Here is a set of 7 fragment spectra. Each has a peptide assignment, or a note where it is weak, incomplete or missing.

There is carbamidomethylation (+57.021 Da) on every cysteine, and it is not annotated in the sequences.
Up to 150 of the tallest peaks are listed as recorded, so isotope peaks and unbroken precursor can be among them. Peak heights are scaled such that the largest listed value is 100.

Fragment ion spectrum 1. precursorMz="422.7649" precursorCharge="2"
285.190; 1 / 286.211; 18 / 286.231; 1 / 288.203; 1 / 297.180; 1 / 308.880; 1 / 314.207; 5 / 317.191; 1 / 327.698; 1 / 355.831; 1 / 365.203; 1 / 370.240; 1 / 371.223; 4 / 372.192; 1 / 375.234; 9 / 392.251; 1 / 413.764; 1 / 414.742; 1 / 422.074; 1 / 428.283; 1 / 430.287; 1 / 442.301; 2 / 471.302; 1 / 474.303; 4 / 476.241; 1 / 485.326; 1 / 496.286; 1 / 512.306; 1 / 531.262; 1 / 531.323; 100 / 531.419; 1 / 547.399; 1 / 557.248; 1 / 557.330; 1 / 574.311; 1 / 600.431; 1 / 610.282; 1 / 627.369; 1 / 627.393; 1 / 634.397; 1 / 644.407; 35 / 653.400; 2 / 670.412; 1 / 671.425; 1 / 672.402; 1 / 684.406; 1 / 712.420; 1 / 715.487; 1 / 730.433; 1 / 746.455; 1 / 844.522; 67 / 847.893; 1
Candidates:
* K[+72.0211]LGVSIR (confidence 75%)
* something else (confidence 25%)
Measured neutral mass: 843.515 Da
Peak identities:
- a2, 286.21
- y2, 288.20
- b2-17, 297.18
- b2, 314.21
- b3, 371.22
- y3, 375.23
- p-18^2+, 413.76
- y4, 474.30
- y5, 531.32
- b5, 557.33
- y6, 644.41
- b6, 670.41
- p, 844.52

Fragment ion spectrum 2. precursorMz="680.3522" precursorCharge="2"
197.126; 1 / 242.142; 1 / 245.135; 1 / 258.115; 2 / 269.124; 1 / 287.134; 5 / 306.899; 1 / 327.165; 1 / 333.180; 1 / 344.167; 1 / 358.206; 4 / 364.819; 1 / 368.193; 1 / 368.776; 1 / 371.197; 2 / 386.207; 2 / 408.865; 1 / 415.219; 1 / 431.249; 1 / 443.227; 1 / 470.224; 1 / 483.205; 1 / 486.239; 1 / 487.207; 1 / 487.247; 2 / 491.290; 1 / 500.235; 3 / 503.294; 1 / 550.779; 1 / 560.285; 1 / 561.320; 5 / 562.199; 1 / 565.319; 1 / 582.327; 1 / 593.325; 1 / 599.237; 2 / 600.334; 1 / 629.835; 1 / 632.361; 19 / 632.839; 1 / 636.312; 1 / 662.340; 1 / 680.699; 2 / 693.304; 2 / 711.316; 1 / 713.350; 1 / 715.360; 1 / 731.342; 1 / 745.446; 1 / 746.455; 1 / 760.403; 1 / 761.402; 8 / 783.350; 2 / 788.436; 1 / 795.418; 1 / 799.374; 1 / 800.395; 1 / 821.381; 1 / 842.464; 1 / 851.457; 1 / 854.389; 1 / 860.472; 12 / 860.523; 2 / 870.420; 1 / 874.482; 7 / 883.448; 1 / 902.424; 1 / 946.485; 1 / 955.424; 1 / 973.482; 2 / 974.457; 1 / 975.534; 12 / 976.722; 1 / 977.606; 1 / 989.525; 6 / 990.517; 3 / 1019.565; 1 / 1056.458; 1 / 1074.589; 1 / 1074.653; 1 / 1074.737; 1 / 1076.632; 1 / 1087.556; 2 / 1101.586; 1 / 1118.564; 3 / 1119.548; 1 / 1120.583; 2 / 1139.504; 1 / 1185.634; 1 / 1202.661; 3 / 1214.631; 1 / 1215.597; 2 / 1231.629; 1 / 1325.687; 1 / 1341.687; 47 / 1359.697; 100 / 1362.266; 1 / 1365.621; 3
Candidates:
* QLEEDIAAK[+86.0368]EK (confidence 50%)
* QLEEDIAAKEK[+86.0368] (confidence 40%)
The peaks do not settle the modification site.
Protein: Tropomyosin 1, alpha (Tpm1, F8WID5)
Measured neutral mass: 1358.690 Da
Peak identities under the best match:
- b3, 371.20
- b4-17, 483.21
- b4, 500.24
- y9-18^2+, 550.78
- y4, 561.32
- y5, 632.36
- b6-17, 711.32
- y6, 745.45
- b7, 799.37
- y7-18, 842.46
- y7, 860.47
- b8, 870.42
- y8, 989.53
- y9, 1118.56
- y10-17, 1214.63
- y10, 1231.63
- p, 1359.70

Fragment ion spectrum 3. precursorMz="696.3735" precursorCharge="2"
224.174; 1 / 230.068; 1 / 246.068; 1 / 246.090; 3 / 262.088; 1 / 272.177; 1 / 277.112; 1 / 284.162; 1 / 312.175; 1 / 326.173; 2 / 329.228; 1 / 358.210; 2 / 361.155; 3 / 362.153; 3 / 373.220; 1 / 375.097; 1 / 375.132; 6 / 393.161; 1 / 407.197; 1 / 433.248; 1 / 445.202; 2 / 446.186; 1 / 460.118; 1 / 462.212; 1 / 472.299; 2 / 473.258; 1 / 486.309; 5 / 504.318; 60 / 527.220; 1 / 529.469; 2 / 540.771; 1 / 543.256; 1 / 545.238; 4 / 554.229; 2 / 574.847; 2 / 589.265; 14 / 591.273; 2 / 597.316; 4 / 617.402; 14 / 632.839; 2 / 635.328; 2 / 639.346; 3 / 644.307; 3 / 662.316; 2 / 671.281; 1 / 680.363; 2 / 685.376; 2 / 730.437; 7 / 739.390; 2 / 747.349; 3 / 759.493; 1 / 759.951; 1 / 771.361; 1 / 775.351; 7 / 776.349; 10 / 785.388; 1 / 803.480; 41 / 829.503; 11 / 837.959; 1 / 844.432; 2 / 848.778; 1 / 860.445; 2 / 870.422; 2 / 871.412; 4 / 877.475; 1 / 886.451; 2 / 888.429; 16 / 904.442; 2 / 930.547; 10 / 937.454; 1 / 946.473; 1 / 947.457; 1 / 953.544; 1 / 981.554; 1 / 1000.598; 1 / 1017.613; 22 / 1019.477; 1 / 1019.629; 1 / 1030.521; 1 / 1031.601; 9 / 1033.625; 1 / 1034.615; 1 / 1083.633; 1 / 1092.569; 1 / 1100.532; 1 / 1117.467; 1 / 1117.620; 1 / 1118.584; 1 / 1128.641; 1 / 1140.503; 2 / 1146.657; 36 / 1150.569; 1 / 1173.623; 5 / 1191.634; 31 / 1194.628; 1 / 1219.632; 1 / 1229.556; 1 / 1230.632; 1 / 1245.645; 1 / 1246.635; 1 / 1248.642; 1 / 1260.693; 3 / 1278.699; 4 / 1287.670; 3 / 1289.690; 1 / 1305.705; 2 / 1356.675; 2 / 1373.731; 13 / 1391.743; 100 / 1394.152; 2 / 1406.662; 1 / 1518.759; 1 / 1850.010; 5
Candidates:
* NMEK[+86.0368]WIPFLK (confidence 90%)
Calculated mass: 1390.7319 Da
Protein: Bifunctional epoxide hydrolase 2 (Ephx2, P34914)
Measured neutral mass: 1390.732 Da
Order taken from the database: P7-K10
Peak identities:
- b2, 246.09
- int. IPF, 358.21
- b3, 375.13
- y4-18, 486.31
- y4, 504.32
- b4, 589.27
- y5, 617.40
- y9^2+, 639.35
- a5, 747.35
- b5, 775.35
- y6, 803.48
- b6-18, 870.42
- b6, 888.43
- y7, 1017.61
- y8-18, 1128.64
- y8, 1146.66
- p, 1391.74

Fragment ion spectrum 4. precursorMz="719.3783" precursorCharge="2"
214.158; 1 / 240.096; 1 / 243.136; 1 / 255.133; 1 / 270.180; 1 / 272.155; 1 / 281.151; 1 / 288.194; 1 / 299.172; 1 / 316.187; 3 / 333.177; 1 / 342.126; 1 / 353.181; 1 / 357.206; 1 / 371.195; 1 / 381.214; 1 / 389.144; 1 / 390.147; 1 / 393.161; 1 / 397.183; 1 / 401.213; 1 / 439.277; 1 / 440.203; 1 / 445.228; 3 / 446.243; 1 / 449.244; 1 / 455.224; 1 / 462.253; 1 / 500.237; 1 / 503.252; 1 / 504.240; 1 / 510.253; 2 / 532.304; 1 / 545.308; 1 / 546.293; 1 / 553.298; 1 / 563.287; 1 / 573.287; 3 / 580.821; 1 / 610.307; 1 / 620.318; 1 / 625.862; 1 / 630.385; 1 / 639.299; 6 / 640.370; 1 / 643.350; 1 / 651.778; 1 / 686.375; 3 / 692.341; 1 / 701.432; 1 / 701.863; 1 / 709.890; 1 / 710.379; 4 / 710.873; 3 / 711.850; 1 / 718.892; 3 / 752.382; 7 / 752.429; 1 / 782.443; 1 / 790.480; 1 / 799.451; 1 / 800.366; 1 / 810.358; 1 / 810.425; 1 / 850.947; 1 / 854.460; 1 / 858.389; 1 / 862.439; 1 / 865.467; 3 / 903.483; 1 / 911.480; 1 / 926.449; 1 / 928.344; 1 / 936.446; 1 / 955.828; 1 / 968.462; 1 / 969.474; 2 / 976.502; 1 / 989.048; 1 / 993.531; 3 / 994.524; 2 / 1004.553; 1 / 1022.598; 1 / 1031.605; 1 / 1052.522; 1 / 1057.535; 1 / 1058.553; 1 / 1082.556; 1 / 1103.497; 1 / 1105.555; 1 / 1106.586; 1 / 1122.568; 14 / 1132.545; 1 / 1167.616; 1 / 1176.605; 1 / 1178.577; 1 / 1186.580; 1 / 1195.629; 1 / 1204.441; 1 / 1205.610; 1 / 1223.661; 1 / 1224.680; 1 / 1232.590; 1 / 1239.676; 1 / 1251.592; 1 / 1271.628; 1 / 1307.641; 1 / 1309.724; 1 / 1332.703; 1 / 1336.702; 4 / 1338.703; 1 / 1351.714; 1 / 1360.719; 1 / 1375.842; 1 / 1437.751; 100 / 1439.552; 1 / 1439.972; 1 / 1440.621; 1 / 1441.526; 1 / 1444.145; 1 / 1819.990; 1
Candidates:
* TK[+86.0368]EQILEEFSK (confidence 90%)
Calculated mass: 1436.7399 Da
Protein: Heterogeneous nuclear ribonucleoprotein Q (Syncrip, Q7TMK9)
Measured neutral mass: 1436.742 Da
Order taken from the database: F9-K11
Peak identities:
- a2, 288.19
- b2, 316.19
- int. EQI-18, 353.18
- int. EQI, 371.20
- y3, 381.21
- b3, 445.23
- y4, 510.25
- b4, 573.29
- y5, 639.30
- b5, 686.38
- p-18^2+, 710.38
- y6, 752.38
- b6, 799.45
- y7, 865.47
- b7-17, 911.48
- y8-17, 976.50
- y8, 993.53
- b8, 1057.54
- y9, 1122.57
- y10, 1336.70
- p, 1437.75

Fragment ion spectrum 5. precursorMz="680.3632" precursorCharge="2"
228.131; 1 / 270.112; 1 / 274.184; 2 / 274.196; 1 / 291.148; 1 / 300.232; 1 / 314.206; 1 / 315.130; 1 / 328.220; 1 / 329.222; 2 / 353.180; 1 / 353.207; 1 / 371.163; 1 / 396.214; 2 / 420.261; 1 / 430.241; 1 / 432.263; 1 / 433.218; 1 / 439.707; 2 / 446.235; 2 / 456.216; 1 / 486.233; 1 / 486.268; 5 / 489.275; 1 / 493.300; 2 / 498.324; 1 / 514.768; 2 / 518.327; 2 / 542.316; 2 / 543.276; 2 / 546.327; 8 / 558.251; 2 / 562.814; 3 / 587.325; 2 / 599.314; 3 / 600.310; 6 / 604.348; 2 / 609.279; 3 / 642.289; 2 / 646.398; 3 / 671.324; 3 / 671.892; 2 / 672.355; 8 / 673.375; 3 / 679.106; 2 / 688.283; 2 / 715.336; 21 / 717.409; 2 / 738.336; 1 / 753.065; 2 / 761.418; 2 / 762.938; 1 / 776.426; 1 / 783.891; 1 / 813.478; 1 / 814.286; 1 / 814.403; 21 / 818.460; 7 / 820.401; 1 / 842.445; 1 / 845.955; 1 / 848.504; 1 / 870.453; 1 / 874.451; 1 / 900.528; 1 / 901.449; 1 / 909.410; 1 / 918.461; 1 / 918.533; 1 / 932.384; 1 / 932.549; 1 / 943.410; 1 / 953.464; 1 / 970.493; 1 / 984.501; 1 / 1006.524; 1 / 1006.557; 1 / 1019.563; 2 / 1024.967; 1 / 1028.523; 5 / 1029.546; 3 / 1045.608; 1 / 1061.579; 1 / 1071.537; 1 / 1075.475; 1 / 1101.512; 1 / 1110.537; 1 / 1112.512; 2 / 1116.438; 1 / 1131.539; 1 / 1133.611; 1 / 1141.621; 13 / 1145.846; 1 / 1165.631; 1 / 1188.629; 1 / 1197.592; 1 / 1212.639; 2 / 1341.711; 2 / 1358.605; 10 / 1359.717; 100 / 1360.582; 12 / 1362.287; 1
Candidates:
* FALK[+86.0368]VDNPDVR (confidence 90%)
Calculated mass: 1358.7194 Da
Protein: Hepatoma-derived growth factor-related protein 2 (Hdgfl2, Q3UMU9)
Measured neutral mass: 1358.712 Da
Order taken from the database: P8-D9, V10-R11
Peak identities:
- y2, 274.18
- y4, 486.27
- int. ALK[+86.0368]V, 498.32
- y8^2+, 514.77
- int. LK[+86.0368]VD, 542.32
- int. K[+86.0368]VDN, 543.28
- b4, 546.33
- y5, 600.31
- y6, 715.34
- y7, 814.40
- b7, 874.45
- y8, 1028.52
- y9, 1141.62
- y10, 1212.64
- p, 1359.72

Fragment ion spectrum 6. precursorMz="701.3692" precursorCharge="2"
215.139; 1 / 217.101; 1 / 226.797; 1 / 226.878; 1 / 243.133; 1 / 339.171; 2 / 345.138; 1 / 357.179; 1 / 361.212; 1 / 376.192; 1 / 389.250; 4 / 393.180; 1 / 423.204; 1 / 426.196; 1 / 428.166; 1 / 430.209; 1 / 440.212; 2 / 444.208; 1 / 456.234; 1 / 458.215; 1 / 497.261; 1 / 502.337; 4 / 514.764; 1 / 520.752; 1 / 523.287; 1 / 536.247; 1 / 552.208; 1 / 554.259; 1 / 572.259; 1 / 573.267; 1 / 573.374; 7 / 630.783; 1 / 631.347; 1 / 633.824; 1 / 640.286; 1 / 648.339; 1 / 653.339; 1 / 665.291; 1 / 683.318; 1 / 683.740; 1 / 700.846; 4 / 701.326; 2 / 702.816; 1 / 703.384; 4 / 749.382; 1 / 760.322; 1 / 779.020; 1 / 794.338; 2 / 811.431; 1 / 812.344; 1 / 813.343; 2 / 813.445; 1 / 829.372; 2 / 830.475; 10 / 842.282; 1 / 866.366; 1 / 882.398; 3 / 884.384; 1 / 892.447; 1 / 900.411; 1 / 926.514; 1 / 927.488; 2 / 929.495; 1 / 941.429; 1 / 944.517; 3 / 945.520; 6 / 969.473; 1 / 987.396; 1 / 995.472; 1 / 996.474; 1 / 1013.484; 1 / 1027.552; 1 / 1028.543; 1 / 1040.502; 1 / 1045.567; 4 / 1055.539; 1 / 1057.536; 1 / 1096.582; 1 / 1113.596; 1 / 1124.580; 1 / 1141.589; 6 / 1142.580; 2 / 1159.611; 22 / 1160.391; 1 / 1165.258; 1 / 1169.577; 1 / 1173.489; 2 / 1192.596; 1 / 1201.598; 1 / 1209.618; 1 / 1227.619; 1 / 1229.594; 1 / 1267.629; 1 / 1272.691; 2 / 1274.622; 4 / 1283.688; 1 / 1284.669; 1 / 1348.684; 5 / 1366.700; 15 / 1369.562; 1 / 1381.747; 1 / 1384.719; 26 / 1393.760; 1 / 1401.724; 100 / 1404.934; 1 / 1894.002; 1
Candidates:
* EINTNQEALK[+86.0368]R (confidence 90%)
Calculated mass: 1400.7260 Da
Protein: V-type proton ATPase 116 kDa subunit a 1 (Atp6v0a1, Q9Z1G4)
Measured neutral mass: 1400.724 Da
Order taken from the database: Q6-E7
Peak identities:
- a2, 215.14
- b2, 243.13
- b3-18, 339.17
- b3, 357.18
- y2, 389.25
- b4-18, 440.21
- y3, 502.34
- y8^2+, 523.29
- b5-18, 554.26
- y4, 573.37
- b7-17, 812.34
- y6-17, 813.45
- b7, 829.37
- y6, 830.48
- b8-18, 882.40
- b8, 900.41
- y7-18, 926.51
- y7-17, 927.49
- y7, 944.52
- b9-18, 995.47
- b9-17, 996.47
- b9, 1013.48
- y8-18, 1027.55
- y8-17, 1028.54
- y8, 1045.57
- y9-18, 1141.59
- y9, 1159.61
- b10-18, 1209.62
- b10, 1227.62
- y10, 1272.69

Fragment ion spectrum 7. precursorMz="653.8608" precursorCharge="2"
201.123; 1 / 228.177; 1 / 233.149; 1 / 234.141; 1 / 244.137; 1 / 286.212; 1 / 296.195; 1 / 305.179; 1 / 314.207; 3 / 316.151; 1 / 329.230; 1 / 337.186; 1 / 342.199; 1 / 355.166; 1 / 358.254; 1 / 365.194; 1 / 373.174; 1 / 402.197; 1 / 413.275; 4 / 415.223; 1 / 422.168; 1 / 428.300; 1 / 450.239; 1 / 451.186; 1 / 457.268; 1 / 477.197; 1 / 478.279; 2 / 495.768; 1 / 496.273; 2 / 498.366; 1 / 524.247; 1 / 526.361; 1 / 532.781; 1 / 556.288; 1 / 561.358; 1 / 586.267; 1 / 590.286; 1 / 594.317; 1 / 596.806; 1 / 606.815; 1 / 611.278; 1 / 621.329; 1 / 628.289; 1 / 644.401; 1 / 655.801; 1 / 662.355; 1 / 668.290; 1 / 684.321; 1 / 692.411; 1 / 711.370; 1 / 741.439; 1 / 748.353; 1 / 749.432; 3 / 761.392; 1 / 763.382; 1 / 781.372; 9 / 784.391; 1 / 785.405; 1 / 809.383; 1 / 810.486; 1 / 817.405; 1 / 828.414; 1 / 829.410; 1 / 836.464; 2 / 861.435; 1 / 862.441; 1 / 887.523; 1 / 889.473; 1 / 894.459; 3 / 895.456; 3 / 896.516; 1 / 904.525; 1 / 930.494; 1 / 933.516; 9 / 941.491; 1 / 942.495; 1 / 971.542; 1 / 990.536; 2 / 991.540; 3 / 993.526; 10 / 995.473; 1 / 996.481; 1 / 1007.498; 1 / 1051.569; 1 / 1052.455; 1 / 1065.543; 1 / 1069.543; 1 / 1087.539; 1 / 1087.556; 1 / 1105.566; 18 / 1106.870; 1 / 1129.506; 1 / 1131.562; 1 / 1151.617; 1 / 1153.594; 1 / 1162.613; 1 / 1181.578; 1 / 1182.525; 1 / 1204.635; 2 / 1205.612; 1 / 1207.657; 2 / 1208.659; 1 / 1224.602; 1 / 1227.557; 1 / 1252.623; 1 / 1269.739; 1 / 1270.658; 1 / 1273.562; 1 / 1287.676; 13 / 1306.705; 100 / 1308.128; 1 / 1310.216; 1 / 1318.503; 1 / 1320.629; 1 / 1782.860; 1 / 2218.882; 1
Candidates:
* VK[+86.0368]VLPTYDASK (confidence 40%)
* something else (confidence 60%)
Measured neutral mass: 1305.707 Da
Peak identities:
- a2, 286.21
- b2-18, 296.20
- y3, 305.18
- b2, 314.21
- y4-18, 402.20
- b3, 413.28
- a4, 498.37
- b4, 526.36
- y6, 684.32
- y7, 781.37
- b7, 887.52
- y8, 894.46
- y8 13C, 895.46
- y9, 993.53
- y10, 1207.66
- y10 13C, 1208.66

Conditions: Derived from Mus musculus. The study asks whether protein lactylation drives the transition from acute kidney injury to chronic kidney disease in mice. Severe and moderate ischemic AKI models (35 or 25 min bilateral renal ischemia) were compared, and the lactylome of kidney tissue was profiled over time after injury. Proteins were proteolysed with trypsin. Spectrometer: timsTOF Pro. Charge deconvolution was applied to those fragments whose charge was readable.